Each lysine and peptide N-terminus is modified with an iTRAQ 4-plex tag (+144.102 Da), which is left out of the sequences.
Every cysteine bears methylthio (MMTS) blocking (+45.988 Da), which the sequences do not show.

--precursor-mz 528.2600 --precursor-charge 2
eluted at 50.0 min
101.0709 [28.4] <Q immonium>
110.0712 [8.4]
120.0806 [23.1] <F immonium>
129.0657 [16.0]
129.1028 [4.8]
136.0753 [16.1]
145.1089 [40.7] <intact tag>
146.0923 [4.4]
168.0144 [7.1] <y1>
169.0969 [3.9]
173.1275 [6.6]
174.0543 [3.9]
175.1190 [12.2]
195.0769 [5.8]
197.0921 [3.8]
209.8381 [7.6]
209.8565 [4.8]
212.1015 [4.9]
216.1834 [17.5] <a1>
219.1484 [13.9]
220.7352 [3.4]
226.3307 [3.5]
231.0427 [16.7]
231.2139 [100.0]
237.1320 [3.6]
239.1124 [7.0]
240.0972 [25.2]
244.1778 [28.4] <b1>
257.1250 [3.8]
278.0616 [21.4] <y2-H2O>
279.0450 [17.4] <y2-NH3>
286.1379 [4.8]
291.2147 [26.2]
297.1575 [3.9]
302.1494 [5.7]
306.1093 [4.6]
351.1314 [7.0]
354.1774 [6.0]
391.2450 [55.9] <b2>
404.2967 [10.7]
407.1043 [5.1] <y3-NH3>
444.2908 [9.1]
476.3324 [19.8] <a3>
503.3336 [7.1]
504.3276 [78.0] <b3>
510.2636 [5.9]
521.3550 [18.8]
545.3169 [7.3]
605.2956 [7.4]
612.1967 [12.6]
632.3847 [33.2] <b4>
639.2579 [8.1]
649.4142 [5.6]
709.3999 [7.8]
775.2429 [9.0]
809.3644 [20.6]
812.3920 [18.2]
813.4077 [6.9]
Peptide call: VFLQQQC - 95%
Modifications: only the fixed ones
Calculated mass: 1054.5062 Da
Precursor mass error: -0.7 ppm
Cleavages seen: 5 of 6
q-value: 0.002
Observed mass: 1054.505 Da
Cleavage: one end was not made by the enzyme

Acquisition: Species in the dataset: Triticum aestivum and Triticum turgidum subsp. durum. Conditions of this sample: material: wholemeal flour (grain); extract: total extractable protein (50% 1-propanol, Tris-HCl, DTT), tryptic peptides; itraq mix: control cultivar (114, 116) and ATI-silenced line (115, 117). Proteins were digested with trypsin. Acquired on Q Exactive HF.